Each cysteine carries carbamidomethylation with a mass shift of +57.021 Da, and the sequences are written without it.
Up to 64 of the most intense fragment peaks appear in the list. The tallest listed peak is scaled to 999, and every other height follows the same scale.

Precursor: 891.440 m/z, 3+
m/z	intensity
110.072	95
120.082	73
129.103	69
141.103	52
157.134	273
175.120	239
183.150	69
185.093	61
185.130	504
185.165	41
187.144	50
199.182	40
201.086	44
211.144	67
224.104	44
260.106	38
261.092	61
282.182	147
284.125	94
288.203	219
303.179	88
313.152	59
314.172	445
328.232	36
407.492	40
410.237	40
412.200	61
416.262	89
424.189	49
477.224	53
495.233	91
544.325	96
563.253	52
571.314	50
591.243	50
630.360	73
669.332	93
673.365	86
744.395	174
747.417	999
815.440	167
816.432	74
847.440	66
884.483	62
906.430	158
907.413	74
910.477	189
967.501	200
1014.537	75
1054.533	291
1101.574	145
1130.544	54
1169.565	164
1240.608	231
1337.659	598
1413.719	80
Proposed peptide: AHSGAAPWQPLAAPSGASAQAAEQLQR as its M+1 isotope
How sure: likely
Competing matches: AHSGAAPWQ[+0.9840]PLAAPSGASAQAAEQLQR [long shot]
Organism: Homo sapiens
Labelled peaks (top candidate):
110.072	95	imm(H)
120.082	73	?
129.103	69	?
141.103	52	?
157.134	273	?
175.120	239	y1
183.150	69	?
185.093	61	?
185.130	504	?
185.165	41	?
187.144	50	?
199.182	40	?
201.086	44	?
211.144	67	?
224.104	44	?
260.106	38	?
261.092	61	?
282.182	147	int(PLA)
284.125	94	?
288.203	219	?
303.179	88	y2
313.152	59	int(APSG)
314.172	445	?
328.232	36	?
407.492	40	?
410.237	40	?
412.200	61	int(PWQ)
416.262	89	y3
424.189	49	b5
477.224	53	b6-H2O
495.233	91	b6
544.325	96	y4
563.253	52	?
571.314	50	?
591.243	50	?
630.360	73	?
669.332	93	b14-H2O²⁺
673.365	86	y5
744.395	174	y6
747.417	999	?
815.440	167	y7
816.432	74	?
847.440	66	?
884.483	62	?
906.430	158	b9
907.413	74	?
910.477	189	?
967.501	200	?
1014.537	75	y9
1054.533	291	?
1101.574	145	y10
1130.544	54	?
1169.565	164	b12-H2O
1240.608	231	b13-H2O
1337.659	598	b14-H2O
1413.719	80	y14

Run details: Biological source: Homo sapiens. Peptides were produced with trypsin as the protease. Fragmented by HCD.